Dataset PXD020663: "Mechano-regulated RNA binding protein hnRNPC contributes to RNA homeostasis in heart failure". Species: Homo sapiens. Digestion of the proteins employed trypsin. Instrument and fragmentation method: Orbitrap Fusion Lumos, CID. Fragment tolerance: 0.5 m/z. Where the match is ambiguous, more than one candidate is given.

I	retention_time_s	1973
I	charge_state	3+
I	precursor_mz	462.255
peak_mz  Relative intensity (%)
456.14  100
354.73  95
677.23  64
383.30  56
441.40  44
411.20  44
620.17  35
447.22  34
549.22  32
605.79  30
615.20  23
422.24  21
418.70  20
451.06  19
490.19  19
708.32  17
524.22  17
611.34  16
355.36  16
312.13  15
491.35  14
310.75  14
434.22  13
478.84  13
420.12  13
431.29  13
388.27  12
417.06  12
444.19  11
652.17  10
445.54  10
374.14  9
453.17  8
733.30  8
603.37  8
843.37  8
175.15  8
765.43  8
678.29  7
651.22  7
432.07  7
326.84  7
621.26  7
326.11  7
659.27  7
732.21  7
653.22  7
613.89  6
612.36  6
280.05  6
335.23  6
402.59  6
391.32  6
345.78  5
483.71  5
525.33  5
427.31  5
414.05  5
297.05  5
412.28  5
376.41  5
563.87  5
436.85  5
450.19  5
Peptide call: (+304.21)-DEAGPSIVHR [firm, 99%]
PTMs: a TMTpro tag on the N-terminus; Theoretical neutral mass: 1383.7431 Da; Share of listed intensity explained: 64%; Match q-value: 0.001; Cleavage: one end was not made by the enzyme; Order taken from the database: none
Fragment assignments: y1 = 175.15, b3++ = 310.75, y2 = 312.13, y6++ = 354.73, y7-H2O++ = 374.14, y7++ = 383.30, y3 = 411.20, y3 13C = 412.28, y8++ = 418.70, b1 = 420.12, b6-H2O++ = 422.24, b6++ = 431.29, p-H2O+++ = 456.14, b7-H2O++ = 478.84, y4 = 524.22, y4 13C = 525.33, b2 = 549.22, b9++ = 605.79, y5 = 611.34, y5 13C = 612.36, b3 = 620.17, b3 13C = 621.26, b4-H2O = 659.27, b4 = 677.23, b4 13C = 678.29, y6 = 708.32, y7 = 765.43, b6-H2O = 843.37